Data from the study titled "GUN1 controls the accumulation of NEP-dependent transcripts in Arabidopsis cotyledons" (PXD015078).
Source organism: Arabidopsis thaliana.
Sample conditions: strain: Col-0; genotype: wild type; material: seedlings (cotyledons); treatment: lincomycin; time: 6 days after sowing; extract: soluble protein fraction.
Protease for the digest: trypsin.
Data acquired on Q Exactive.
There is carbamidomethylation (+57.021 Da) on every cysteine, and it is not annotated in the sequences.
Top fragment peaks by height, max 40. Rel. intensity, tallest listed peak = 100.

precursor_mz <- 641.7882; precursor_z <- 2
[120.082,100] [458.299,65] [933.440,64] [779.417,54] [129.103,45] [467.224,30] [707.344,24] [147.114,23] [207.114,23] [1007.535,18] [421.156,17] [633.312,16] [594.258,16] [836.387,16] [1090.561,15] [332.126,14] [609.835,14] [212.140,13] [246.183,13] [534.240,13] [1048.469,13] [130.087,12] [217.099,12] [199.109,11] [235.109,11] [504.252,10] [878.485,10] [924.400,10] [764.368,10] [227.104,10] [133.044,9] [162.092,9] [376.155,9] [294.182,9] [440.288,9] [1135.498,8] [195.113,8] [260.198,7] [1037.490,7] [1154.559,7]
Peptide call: FSDPELCEASK (confidence 0.99)
Modifications: only the fixed ones | Molecular formula: C54H83N13O21S | Calculated mass: 1281.5547 Da | Error: +5.6 ppm | Matched intensity: 56% | Bonds covered: 7 of 10 | Neutral mass: 1281.562 Da | Cleavage: one end was not made by the enzyme | Stretches of unproven order: C7-S10
Peak identities: 120.082 -> imm(F), 933.440 -> y8, 129.103 -> y1-H2O, 467.224 -> y8^2+, 707.344 -> y6, 147.114 -> y1, 207.114 -> a2, 594.258 -> y5, 836.387 -> y7, 332.126 -> b3-H2O, 1048.469 -> y9, 130.087 -> y1-NH3, 217.099 -> b2-H2O, 199.109 -> int PE-CO, 235.109 -> b2, 227.104 -> int PE, 133.044 -> imm(C(cam)), 1135.498 -> y10